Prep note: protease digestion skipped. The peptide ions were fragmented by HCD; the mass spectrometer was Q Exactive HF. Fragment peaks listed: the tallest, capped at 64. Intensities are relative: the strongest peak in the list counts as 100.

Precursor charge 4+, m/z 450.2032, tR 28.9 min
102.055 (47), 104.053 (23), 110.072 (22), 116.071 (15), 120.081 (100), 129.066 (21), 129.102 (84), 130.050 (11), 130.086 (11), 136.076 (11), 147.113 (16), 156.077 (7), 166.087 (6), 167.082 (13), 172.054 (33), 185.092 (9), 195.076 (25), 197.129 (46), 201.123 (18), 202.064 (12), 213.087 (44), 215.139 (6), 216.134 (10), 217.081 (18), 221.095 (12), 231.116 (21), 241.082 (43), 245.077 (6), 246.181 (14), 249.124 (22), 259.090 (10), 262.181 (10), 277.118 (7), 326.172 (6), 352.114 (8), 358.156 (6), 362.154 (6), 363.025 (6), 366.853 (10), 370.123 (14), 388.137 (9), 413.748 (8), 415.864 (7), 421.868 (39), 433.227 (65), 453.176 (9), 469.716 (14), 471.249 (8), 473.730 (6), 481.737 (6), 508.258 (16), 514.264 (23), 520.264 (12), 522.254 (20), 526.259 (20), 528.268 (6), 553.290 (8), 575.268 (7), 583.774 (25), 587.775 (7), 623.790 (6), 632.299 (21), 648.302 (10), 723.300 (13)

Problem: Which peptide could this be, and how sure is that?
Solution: EEEFPDLSKHNNHMA (0.99)

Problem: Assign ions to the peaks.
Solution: 102.06 [a1] | 104.05 [immonium M] | 110.07 [immonium H] | 120.08 [immonium F] | 221.10 [y2] | 241.08 [b2-H2O] | 259.09 [b2] | 326.17 [internal PDL] | 358.16 [y3] | 362.15 [y6^2] | 370.12 [b3-H2O] | 388.14 [b3] | 421.87 [y11^3] | 469.72 [y8^2] | 526.26 [y9^2] | 575.27 [y10-NH3^2] | 583.77 [y10^2] | 623.79 [y11-NH3^2] | 632.30 [y11^2] | 723.30 [y6]